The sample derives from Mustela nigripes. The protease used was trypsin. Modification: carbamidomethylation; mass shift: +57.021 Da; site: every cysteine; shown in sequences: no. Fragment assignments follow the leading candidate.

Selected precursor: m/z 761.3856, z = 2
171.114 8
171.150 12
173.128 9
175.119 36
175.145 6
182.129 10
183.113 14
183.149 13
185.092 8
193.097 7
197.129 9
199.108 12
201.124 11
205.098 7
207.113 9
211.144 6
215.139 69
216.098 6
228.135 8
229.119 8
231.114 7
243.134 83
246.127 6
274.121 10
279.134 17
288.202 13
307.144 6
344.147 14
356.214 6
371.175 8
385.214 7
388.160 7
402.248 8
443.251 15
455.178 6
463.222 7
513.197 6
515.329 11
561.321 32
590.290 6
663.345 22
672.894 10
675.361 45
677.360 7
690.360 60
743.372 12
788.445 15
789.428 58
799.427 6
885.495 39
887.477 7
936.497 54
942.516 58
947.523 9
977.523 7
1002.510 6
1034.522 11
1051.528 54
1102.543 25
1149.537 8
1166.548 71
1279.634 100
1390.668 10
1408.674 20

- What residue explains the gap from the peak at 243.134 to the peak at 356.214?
  The spacing comes out at 113.080. That corresponds to leucine or isoleucine (L/I), residue mass 113.084.

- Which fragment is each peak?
  175.12: y1; 288.20: y2; 561.32: y4; 690.36: y5; 789.43: y6; 936.50: y7; 1051.53: y8; 1166.55: y9; 1279.63: y10; 1408.67: y11; 243.13: b2; 356.21: b3; 1390.67: y11-18; 215.14: a2; 201.12: int(LD-28); 229.12: int(LD); 246.13: int(CL-28); 274.12: int(CL); 344.15: int(LDD)

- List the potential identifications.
  1. IELDDFVECLLR | confident

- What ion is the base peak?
  The annotation at m/z 1279.634 is y10, which stands for the last 10 residues (LDDFVECLLR), charge 1+.

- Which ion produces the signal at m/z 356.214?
  Ion: b3. m/z: 356.214. Corresponds to the first 3 residues (IEL), charge 1+.

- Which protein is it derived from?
  NADH dehydrogenase [ubiquinone] iron-sulfur protein 5 (NDUFS5, A0A8U0MG39, Mustela putorius), residues 58 to 69.